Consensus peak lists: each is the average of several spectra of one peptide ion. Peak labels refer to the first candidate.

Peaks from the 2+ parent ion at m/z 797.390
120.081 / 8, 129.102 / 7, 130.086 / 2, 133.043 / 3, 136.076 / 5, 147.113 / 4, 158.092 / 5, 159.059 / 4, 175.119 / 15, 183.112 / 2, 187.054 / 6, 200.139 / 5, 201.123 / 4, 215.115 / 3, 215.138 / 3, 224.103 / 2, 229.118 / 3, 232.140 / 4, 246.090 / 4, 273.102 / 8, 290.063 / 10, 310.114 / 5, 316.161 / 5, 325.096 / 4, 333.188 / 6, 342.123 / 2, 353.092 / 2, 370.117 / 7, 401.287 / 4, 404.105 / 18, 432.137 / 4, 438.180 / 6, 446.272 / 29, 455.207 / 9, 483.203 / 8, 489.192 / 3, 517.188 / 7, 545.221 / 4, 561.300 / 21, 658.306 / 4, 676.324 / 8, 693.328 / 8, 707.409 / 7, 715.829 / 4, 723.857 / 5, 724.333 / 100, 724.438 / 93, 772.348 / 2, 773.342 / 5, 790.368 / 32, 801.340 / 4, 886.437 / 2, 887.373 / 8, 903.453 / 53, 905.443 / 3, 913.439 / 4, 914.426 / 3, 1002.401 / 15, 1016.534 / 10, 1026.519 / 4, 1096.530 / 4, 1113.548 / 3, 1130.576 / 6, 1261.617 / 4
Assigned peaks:
| m/z | ion |
|---|---|
| 724.33 | y13-18^2 |
| 903.45 | y8 |
| 790.37 | y7 |
| 446.27 | y4 |
| 561.30 | y5 |
| 175.12 | y1 |
| 1016.53 | y9 |
| 676.32 | y6 |
| 333.19 | y3 |
| 1130.58 | y10 |
| 158.09 | y1-17 |
| 773.34 | y7-17 |
| 316.16 | y3-17 |
| 201.12 | int DI-28 |
| 246.09 | int MN |
| 232.14 | y2 |
| 215.14 | int IT |
| 1113.55 | y10-17 |
| 229.12 | int DI |
| 215.12 | y2-17 |
Call: KM[Oxidation]GMNIINDDITGR (about even, 60%); else KMGM[Oxidation]NIINDDITGR (about even, 40%)

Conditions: Organism(s): Escherichia coli. Peptide fragmentation: HCD.